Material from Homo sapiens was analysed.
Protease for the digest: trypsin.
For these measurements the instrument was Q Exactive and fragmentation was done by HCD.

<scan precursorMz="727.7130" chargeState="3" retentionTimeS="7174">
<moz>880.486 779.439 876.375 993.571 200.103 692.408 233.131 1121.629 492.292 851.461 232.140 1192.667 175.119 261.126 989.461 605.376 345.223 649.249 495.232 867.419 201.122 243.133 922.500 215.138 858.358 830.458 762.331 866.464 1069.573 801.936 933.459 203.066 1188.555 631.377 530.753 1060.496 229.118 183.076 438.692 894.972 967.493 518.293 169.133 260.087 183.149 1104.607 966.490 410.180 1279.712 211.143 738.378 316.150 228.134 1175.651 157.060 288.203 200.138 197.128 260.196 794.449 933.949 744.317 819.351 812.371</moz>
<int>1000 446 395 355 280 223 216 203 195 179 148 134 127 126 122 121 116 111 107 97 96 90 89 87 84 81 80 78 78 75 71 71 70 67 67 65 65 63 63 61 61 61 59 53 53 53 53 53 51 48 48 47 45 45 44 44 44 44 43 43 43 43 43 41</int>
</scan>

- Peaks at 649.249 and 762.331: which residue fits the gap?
  The match is leucine or isoleucine (L/I): gap 113.082, residue mass 113.084.

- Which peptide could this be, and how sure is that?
  M(+15.99)ISEGDIGGIAQITSSLFLGR [almost certain, 99%]

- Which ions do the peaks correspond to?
  175.119: y(1)
197.128: b(2)-CH4SO
200.103: int(AQ)
201.122: int(IS)
215.138: int(IT)
228.134: int(IGG)
229.118: int(DI)
232.140: y(2)
233.131: a(2)
261.126: b(2)
345.223: y(3)
492.292: y(4)
605.376: y(5)
649.249: b(6)
692.408: y(6)
744.317: b(7)-H2O
762.331: b(7)
779.439: y(7)
812.371: b(9)-CH4SO
819.351: b(8)
858.358: b(9)-H2O
876.375: b(9)
880.486: y(8)
989.461: b(10)
993.571: y(9)
1060.496: b(11)
1104.607: y(10)-NH3
1121.629: y(10)
1188.555: b(12)
1192.667: y(11)

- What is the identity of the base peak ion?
  The ion y(8) gives the peak at m/z 880.486; it corresponds to the last 8 residues (TSSLFLGR), charge 1+.

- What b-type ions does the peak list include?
  b2, b6, b7, b8, b9, b10, b11 and b12.